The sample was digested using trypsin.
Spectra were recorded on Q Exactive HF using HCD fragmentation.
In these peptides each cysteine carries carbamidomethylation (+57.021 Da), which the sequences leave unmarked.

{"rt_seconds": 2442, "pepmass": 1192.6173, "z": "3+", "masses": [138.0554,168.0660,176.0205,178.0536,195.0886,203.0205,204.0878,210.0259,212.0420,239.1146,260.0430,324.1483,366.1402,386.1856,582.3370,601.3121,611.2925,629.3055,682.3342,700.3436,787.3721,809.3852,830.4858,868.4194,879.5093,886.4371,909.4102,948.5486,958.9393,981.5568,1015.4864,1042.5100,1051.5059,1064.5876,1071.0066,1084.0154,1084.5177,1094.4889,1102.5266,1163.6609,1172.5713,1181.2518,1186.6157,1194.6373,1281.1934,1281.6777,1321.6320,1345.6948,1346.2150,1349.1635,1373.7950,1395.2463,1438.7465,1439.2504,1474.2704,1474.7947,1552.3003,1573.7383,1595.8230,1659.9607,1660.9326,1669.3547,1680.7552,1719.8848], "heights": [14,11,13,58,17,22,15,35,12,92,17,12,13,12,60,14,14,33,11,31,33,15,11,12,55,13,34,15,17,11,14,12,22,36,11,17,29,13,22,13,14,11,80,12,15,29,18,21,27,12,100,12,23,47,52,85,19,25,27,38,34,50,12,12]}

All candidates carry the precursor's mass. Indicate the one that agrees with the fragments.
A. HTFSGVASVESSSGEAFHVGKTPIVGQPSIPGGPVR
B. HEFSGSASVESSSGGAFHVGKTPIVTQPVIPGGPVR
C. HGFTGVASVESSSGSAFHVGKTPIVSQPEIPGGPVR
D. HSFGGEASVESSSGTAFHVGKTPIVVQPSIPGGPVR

Option: A; peptide: HTFSGVASVESSSGEAFHVGKTPIVGQPSIPGGPVR. In terms of matched b and y ions, the counts are 30 for A, 2 for B, 4 for C and 4 for D.

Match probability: 99%
Ions assigned: y6+ at 582.34; y9+ at 879.51; y11+ at 1064.59; y12+ at 1163.66; y14+ at 1373.80; y17+ at 1659.96; y17++ at 830.49; y19++ at 948.55; y26++ at 1281.19; y27++ at 1345.69; y28++ at 1395.25; y29++ at 1438.75; y30++ at 1474.27; y32++ at 1552.30; y33++ at 1595.82; y34++ at 1669.35; y35++ at 1719.88; b2+ at 239.11; b3+ at 386.19; b6+ at 629.31; b7+ at 700.34; b8+ at 787.37; b9+ at 886.44; b10+ at 1015.49; b11+ at 1102.53; b17+ at 1680.76; b18++ at 909.41; b19++ at 958.94; b21++ at 1051.51; b27++ at 1349.16; b6-H2O+ at 611.29; b7-H2O+ at 682.33; b9-H2O+ at 868.42; b11-H2O+ at 1084.52; b21-H2O++ at 1042.51; a6+ at 601.31; p-H2O+++ at 1186.62; y29++ 13C at 1439.25